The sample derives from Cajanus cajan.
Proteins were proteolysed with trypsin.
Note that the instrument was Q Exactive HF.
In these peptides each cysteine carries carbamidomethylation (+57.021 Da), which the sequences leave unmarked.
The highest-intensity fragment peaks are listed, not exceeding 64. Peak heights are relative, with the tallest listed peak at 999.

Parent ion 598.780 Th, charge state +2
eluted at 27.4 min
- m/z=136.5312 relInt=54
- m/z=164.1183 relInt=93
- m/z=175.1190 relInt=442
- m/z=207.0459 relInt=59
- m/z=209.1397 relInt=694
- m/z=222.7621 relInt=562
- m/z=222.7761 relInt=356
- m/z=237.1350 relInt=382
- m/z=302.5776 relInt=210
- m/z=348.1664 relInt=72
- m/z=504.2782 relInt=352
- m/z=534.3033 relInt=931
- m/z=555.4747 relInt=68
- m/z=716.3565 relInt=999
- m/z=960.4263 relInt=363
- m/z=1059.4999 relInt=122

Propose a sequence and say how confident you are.
HVEDPDTIDR - 99%

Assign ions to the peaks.
y1 175.1190, a2 209.1397, b2 237.1350, b3-H2O 348.1664, y4 504.2782, y6 716.3565, y8 960.4263, y9 1059.4999

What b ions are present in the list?
b2.

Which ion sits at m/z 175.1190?
The peak at m/z 175.1190 belongs to y1, i.e. the last residue (R), charge 1+.